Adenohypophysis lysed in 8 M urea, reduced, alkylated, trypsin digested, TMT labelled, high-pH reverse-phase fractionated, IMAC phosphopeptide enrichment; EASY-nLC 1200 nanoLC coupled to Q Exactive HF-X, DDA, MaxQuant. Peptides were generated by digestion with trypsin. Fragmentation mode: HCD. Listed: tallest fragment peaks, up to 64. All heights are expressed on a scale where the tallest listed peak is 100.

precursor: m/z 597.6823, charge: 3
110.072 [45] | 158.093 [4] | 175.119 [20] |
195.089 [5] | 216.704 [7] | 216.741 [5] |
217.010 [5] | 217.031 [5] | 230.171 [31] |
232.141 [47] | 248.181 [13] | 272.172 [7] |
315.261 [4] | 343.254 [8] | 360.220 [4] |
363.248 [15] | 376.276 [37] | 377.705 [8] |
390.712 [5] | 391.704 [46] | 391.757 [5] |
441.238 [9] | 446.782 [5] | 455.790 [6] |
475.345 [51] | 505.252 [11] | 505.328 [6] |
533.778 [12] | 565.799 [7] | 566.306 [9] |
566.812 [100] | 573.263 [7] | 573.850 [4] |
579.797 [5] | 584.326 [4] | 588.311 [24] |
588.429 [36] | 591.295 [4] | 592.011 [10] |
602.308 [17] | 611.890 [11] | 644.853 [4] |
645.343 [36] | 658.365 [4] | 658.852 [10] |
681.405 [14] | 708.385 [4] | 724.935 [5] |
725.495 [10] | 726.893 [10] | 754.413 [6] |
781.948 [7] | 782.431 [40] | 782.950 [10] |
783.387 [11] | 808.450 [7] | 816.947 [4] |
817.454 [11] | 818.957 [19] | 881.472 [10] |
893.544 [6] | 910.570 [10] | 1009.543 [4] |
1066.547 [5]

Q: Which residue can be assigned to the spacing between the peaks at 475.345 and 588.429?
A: A residue mass of 113.084, that of leucine or isoleucine (L/I), matches the observed gap of 113.084.

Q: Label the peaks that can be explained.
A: immonium H (110.072), int GH (195.089), tag ion (230.171), y4(2+) (363.248), y1 (376.276), b5(2+) (391.704), y5(2+) (391.757), b6(2+) (441.238), y6(2+) (455.790), y2 (475.345), y7(2+) (505.328), b8(2+) (533.778), y8(2+) (573.850), y3 (588.429), precursor-17(3+) (592.011), b9(2+) (602.308), b4 (645.343), b10(2+) (658.852), b11(2+) (708.385), y4 (725.495), b6 (881.472), y6-17 (893.544), y6 (910.570), b8 (1066.547)

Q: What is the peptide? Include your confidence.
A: [TMT6plex]-NATEHVQGHLVK[TMT6plex] - confident, 99%

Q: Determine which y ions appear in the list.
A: y1, y2, y3, y4, y5, y6, y7 and y8.

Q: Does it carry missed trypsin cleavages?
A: Count: 0.

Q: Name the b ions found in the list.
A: b4, b5, b6, b8, b9, b10 and b11.

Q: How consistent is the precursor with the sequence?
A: The error is +2.6 ppm, given a calculated m/z of 597.6808.